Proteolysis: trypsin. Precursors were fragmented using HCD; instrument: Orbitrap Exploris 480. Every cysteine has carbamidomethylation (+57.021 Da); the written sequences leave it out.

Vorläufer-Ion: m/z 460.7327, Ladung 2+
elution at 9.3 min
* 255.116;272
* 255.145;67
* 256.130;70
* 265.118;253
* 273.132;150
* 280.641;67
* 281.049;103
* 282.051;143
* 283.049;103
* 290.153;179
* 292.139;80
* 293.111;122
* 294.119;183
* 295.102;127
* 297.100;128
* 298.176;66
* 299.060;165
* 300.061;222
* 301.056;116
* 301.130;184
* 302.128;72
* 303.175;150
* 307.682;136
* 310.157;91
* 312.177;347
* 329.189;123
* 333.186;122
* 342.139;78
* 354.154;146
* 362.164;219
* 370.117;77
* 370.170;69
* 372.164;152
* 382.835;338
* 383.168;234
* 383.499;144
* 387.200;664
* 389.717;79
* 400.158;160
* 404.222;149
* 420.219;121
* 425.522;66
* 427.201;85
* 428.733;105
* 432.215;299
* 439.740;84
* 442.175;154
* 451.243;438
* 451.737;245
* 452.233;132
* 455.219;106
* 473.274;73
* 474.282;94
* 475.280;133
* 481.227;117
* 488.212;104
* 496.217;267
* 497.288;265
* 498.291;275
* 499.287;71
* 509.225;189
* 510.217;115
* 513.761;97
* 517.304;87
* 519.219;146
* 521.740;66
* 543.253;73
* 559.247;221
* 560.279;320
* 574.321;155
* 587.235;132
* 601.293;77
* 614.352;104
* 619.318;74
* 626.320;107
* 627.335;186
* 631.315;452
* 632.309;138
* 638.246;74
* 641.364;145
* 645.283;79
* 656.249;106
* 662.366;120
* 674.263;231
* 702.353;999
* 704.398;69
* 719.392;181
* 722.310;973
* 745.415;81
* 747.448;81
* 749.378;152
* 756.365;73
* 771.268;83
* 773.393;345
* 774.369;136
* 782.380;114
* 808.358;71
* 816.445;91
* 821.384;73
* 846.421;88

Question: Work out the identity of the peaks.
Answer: 303.175 -> y3, 432.215 -> y4, 560.279 -> y5, 280.641 -> y5++, 631.315 -> y6, 702.353 -> y7, 773.393 -> y8, 387.200 -> y8++, 290.153 -> b3, 543.253 -> y5-NH3, 756.365 -> y8-NH3

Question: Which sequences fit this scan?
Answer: FAAAQEAGR
Confidence: 0.99

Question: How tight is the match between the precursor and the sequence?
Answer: Referenced to the computed m/z of 460.7329, the error is -0.4 ppm.

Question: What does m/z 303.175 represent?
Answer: Ion y3 is the peak at m/z 303.175: the last 3 residues (AGR), charge 1+.